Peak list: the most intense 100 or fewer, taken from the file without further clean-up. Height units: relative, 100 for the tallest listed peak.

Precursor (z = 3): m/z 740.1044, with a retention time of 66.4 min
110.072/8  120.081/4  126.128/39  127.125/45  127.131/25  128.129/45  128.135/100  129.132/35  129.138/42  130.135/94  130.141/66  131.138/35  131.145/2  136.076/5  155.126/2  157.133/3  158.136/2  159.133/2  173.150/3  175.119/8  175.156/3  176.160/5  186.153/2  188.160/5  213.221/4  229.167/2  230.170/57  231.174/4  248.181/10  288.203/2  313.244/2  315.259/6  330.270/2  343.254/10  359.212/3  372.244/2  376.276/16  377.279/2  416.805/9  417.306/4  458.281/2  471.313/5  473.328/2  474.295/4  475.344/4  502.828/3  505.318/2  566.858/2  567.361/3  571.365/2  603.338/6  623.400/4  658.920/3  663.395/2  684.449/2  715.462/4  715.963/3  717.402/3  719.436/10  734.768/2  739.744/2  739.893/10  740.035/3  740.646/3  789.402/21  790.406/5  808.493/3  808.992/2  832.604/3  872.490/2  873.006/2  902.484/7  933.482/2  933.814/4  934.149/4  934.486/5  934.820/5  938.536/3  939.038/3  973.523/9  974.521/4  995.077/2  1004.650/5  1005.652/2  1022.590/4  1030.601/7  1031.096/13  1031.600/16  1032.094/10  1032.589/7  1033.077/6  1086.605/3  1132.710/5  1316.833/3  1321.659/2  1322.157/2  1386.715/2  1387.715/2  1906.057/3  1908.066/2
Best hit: [TMT6plex]-LMEADIAIQGDK[TMT6plex]VK[TMT6plex]
How sure: 99%
Theoretical neutral mass: 2217.3011 Da
Cleavages seen: 11 of 13
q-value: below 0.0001
Protein: Spectrin beta chain (SPTB, A0A3Q2HTV6)
Location: 572-585
Measured neutral mass: 2217.291 Da
Order not fixed by the main ion series: A4-D5, G10-D11
Annotated peaks:
126.128	reporter
127.125	reporter
127.131	reporter
128.129	reporter
128.135	reporter
129.132	reporter
129.138	reporter
130.135	reporter
130.141	reporter
131.138	reporter
131.145	reporter
230.170	whole tag
231.174	whole tag iso1
315.259	a1
343.254	b1
376.276	y1
377.279	y1 iso1
416.805	y3(2+)
417.306	y3(2+) iso1
474.295	b2
475.344	y2
502.828	y5(2+)
566.858	y6(2+)
567.361	y6(2+) iso1
603.338	b3
623.400	y7(2+)
658.920	y8(2+)
715.462	y9(2+)
715.963	y9(2+) iso1
789.402	b5
790.406	b5 iso1
808.493	y11(2+)
808.992	y11(2+) iso1
832.604	y3
872.490	b12(2+)
873.006	y12(2+)
902.484	b6
938.536	y13(2+)
939.038	y13(2+) iso1
973.523	b7
974.521	b7 iso1
1004.650	y5
1005.652	y5 iso1
1086.605	b8
1132.710	y6
1316.833	y8
1386.715	b11
1387.715	b11 iso1

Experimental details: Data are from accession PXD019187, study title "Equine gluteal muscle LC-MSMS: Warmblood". The sample comes from Equus caballus. Conditions of this sample: strain: Warmblood; material: gluteus medius muscle; mixed groups: myofibrillar myopathy and control horses in one TMT10 set; extract: RIPA buffer protein extract, tryptic peptides. The sample was digested using trypsin. The spectra were recorded on Q Exactive HF.